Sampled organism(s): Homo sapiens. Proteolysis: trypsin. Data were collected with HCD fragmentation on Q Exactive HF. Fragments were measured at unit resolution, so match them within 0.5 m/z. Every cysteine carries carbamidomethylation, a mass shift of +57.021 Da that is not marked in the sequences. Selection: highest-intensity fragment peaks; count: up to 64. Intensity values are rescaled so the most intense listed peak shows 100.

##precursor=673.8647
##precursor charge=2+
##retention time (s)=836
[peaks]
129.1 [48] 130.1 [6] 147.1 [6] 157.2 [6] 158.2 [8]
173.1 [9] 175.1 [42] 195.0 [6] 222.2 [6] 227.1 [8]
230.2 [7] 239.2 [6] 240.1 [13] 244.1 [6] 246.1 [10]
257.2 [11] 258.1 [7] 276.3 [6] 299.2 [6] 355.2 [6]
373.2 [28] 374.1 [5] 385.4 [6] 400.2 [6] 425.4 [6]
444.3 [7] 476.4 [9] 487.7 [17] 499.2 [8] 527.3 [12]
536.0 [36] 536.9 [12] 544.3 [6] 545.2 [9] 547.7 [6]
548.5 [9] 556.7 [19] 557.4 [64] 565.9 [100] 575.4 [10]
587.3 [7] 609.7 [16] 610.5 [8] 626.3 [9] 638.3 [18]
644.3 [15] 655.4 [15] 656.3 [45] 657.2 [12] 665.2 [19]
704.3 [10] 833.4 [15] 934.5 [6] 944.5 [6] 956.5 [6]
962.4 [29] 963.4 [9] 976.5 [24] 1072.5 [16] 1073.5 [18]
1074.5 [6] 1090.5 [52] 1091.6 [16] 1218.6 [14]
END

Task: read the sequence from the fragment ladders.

The precursor m/z of 673.8647 at charge 2+ translates to a neutral mass of 1345.715 Da.

y series (read from the C-terminus; start 19.018, water plus a proton):
y1 175.1: +156.1 = R
y(n) 476.4: +301.3 = a gap, perhaps D + W
y(n) 575.4: +99.0 = V
y(n) 704.3: +128.9 = E
y(n) 833.4: +129.1 = E
y(n) 962.4: +129.0 = E
y(n) 1090.5: +128.1 = K/Q
y(n) 1218.6: +128.1 = K/Q
Whole peptide (MH+) minus the last y ion: 128.1 = K/Q

b ladder, read from the N-terminal end, beginning with a proton (1.007):
b2 257.2: +256.2 = possibly K/Q + K/Q
b3 385.4: +128.2 = K/Q

What the steps support is (K/Q)(K/Q)(K/Q)EEEV<gap 301.3>R; they leave the rest open.

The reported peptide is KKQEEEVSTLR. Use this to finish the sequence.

- STL: calculated 301.164, observed 301.3
The whole peptide comes to 1345.720 Da, against 1345.715 measured.

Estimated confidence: 99%
Fragment annotation: 157.2 = y1-H2O, 158.2 = y1-NH3, 175.1 = y1, 239.2 = b2-H2O, 240.1 = b2-NH3, 257.2 = b2, 385.4 = b3, 476.4 = y4, 557.4 = y5-H2O, 575.4 = y5, 609.7 = y10^2+, 626.3 = b5-NH3, 665.2 = prec-H2O^2+, 704.3 = y6, 833.4 = y7, 944.5 = y8-H2O, 962.4 = y8, 963.4 = y8 iso1, 1072.5 = y9-H2O, 1073.5 = y9-NH3, 1074.5 = y9-NH3 iso1, 1090.5 = y9, 1091.6 = y9 iso1, 1218.6 = y10